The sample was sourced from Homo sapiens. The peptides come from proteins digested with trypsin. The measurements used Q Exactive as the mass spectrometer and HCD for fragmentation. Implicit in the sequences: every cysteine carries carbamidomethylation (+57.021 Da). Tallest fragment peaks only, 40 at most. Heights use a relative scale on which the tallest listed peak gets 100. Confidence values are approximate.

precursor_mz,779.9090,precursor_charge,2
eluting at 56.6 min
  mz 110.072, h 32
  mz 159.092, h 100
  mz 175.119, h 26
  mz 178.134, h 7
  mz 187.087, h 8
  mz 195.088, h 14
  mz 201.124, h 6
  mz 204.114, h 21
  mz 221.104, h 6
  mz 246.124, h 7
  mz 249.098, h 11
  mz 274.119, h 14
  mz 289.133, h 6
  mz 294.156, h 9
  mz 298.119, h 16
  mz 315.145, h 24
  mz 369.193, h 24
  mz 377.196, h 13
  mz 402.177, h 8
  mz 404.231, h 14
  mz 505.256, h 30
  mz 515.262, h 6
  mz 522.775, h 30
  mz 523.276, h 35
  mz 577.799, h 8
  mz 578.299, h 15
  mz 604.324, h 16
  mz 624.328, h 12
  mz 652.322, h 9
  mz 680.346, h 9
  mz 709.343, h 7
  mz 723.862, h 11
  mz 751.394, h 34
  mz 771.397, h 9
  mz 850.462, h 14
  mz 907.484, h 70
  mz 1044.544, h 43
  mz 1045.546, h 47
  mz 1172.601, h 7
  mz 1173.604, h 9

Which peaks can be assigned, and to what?
y1 at 175.119; y3 at 377.196; y5 at 505.256; y6 at 604.324; y7 at 751.394; y8 at 850.462; y9 at 907.484; y10 at 1044.544; y10 2+ at 522.775; y11 at 1172.601; b2 at 201.124; b4 at 515.262; b5 at 652.322; b6 at 709.343; y2-NH3 at 289.133; b3-H2O at 369.193; a5 at 624.328; internal HG at 195.088; internal SW-CO at 246.124; internal SW at 274.119; internal HGV at 294.156; internal WQ at 315.145; internal SWQ at 402.177; imm. H at 110.072; imm. W at 159.092; y10 2+ M+1 at 523.276; y10 M+1 at 1045.546; y11 M+1 at 1173.604

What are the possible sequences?
LSWQHGVFVGAAMR (prob. 0.90)